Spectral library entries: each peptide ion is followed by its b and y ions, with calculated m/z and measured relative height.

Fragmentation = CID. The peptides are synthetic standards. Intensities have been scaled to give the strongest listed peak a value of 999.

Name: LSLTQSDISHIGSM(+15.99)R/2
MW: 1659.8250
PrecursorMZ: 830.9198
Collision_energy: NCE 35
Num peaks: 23
402.195 500 y_7(2+)
409.186 100 y_3
415.255 100 b_4
466.208 649 y_4
516.251 100 y_9(2+)
543.314 50 b_5
579.292 400 y_5
674.320 599 y_12(2+)
716.351 450 y_6
730.862 450 y_13(2+)
745.373 300 b_7
774.378 250 y_14(2+)
803.383 999 y_7
858.457 100 b_8
916.467 500 y_8
1031.494 300 y_9
1082.548 350 b_10
1118.526 549 y_10
1195.632 799 b_11
1246.584 200 y_11
1252.653 150 b_12
1347.632 100 y_12
1486.721 50 b_14

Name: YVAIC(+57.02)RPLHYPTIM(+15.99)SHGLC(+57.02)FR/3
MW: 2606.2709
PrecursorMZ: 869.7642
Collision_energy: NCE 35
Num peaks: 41
263.139 50 b_2
334.176 50 b_3
395.195 25 y_6(2+)
482.218 75 y_3
487.268 50 b_8(2+)
512.229 25 y_8(2+)
555.797 400 b_9(2+)
568.771 75 y_9(2+)
595.302 50 y_4
619.294 25 y_10(2+)
637.329 425 b_10(2+)
652.324 250 y_5
667.821 624 y_11(2+)
685.856 50 b_11(2+)
736.379 125 b_12(2+)
749.352 300 y_12(2+)
763.392 175 b_6
789.382 225 y_6
792.921 125 b_13(2+)
817.882 75 y_13(2+)
860.445 999 b_7
876.414 175 y_7
909.955 25 b_15(2+)
922.950 50 y_15(2+)
973.529 125 b_8
978.485 100 b_16(2+)
1001.001 50 y_16(2+)
1023.450 250 y_8
1063.537 100 b_18(2+)
1081.016 325 y_17(2+)
1110.588 425 b_9
1136.534 100 y_9
1137.558 175 y_18(2+)
1143.553 25 b_19(2+)
1173.077 599 y_19(2+)
1217.087 25 b_20(2+)
1222.611 50 y_20(2+)
1237.582 50 y_10
1273.651 749 b_10
1334.634 400 y_11
1497.698 50 y_12

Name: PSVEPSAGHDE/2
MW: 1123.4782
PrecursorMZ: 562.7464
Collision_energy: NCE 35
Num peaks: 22
185.092 60 b_2
263.087 10 y_2
284.160 60 b_3
400.146 30 y_3
413.203 549 b_4
431.706 90 b_9(2+)
457.168 80 y_4
470.704 40 y_9(2+)
489.220 230 b_10(2+)
510.256 110 b_5
514.220 200 y_10(2+)
528.205 110 y_5
597.288 30 b_6
615.237 30 y_6
668.325 50 b_7
712.290 999 y_7
725.346 40 b_8
841.332 180 y_8
862.405 80 b_9
940.401 200 y_9
977.432 20 b_10
1027.433 90 y_10

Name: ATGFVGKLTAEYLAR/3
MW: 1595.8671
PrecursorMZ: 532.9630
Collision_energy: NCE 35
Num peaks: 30
173.092 50 b_2
175.119 20 y_1
246.156 90 y_2
261.655 30 y_4(2+)
326.177 20 y_5(2+)
359.240 160 y_3
361.695 50 y_6(2+)
377.182 70 b_4
412.219 40 y_7(2+)
438.253 50 b_9(2+)
473.771 60 b_10(2+)
476.250 170 b_5
522.303 250 y_4
538.293 10 b_11(2+)
561.319 310 y_10(2+)
610.854 340 y_11(2+)
619.824 90 b_12(2+)
651.346 190 y_5
661.367 10 b_7
676.366 60 b_13(2+)
684.388 100 y_12(2+)
711.885 30 b_14(2+)
712.898 999 y_13(2+)
722.383 110 y_6
763.422 30 y_14(2+)
774.451 40 b_8
823.431 20 y_7
875.499 50 b_9
946.536 30 b_10
1075.578 20 b_11

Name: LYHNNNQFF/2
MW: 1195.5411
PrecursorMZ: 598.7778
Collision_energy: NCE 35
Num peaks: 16
277.155 50 b_2
313.155 320 y_2
378.675 10 b_6(2+)
414.214 40 b_3
441.213 20 y_3
442.704 100 b_7(2+)
460.704 40 y_7(2+)
516.238 999 b_8(2+)
528.257 20 b_4
555.256 30 y_4
642.299 40 b_5
756.342 60 b_6
783.342 20 y_6
884.401 480 b_7
920.401 20 y_7
1031.469 110 b_8

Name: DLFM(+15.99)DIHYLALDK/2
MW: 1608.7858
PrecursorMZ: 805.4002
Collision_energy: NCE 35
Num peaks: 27
262.140 148 y_2
375.224 185 y_3
376.187 148 b_3
430.237 74 y_7(2+)
446.261 407 y_4
523.222 74 b_4
544.293 111 y_9(2+)
559.345 259 y_5
617.810 481 y_10(2+)
638.249 259 b_5
674.834 74 b_11(2+)
691.345 999 y_11(2+)
722.408 592 y_6
732.347 74 b_12(2+)
747.887 814 y_12(2+)
751.333 407 b_6
859.467 925 y_7
888.392 333 b_7
972.551 444 y_8
1051.455 333 b_8
1087.578 592 y_9
1164.539 555 b_9
1234.614 333 y_10
1235.577 629 b_10
1348.661 407 b_11
1381.682 111 y_11
1463.688 296 b_12

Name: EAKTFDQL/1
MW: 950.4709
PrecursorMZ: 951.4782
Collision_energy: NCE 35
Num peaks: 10
329.182 40 b_3
375.187 10 y_3
430.230 50 b_4
522.256 20 y_4
577.298 160 b_5
623.304 140 y_5
692.325 999 b_6
751.398 440 y_6
820.384 350 b_7
822.436 250 y_7

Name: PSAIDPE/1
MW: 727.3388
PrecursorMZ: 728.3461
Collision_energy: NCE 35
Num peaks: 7
245.113 40 y_2
256.129 40 b_3
360.140 40 y_3
369.213 70 b_4
484.240 999 b_5
544.261 10 y_5
581.293 20 b_6

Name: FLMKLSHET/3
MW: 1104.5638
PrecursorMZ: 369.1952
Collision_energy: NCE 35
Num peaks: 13
120.066 150 y_1
261.160 180 b_2
293.645 30 y_5(2+)
357.693 30 y_6(2+)
360.709 10 b_6(2+)
392.200 20 b_3
423.213 999 y_7(2+)
429.239 20 b_7(2+)
473.199 40 y_4
479.755 360 y_8(2+)
493.760 50 b_8(2+)
586.283 50 y_5
714.378 10 y_6

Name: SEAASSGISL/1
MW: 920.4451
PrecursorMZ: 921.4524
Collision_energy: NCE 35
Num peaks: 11
288.119 30 b_3
359.156 30 b_4
446.188 30 b_5
476.271 81 y_5
533.220 50 b_6
563.304 151 y_6
590.242 151 b_7
634.341 91 y_7
703.326 999 b_8
705.378 121 y_8
790.358 444 b_9

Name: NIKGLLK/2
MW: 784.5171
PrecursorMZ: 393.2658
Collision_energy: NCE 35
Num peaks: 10
147.113 179 y_1
228.134 128 b_2
260.197 51 y_2
336.244 205 y_6(2+)
413.251 26 b_4
430.302 307 y_4
526.335 77 b_5
558.397 999 y_5
639.419 359 b_6
671.481 77 y_6

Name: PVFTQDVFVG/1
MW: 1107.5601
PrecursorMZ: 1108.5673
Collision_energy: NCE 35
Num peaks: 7
445.245 20 b_4
573.303 140 b_5
688.330 200 b_6
787.398 300 b_7
912.446 10 y_8
934.467 569 b_8
1033.535 999 b_9

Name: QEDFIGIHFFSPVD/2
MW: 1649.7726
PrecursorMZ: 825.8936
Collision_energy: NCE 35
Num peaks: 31
330.166 250 y_3
373.135 30 b_3
417.198 180 y_4
424.701 20 y_7(2+)
470.730 10 b_8(2+)
481.243 20 y_8(2+)
520.204 70 b_4
564.266 60 y_5
566.295 30 y_10(2+)
617.798 70 b_10(2+)
633.288 80 b_5
639.830 80 y_11(2+)
661.314 70 b_11(2+)
690.309 70 b_6
697.343 20 y_12(2+)
709.841 150 b_12(2+)
711.335 130 y_6
759.375 999 b_13(2+)
761.864 90 y_13(2+)
803.393 539 b_7
848.394 280 y_7
940.452 90 b_8
961.478 50 y_8
1018.499 390 y_9
1087.521 50 b_9
1131.583 90 y_10
1234.589 200 b_10
1278.652 30 y_11
1321.621 290 b_11
1393.679 60 y_12
1418.674 10 b_12

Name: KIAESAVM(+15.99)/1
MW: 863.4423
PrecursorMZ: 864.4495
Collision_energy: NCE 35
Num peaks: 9
313.223 10 b_3
423.191 20 y_4
442.266 60 b_4
529.298 40 b_5
552.233 20 y_5
600.335 200 b_6
623.271 50 y_6
699.404 999 b_7
736.355 30 y_7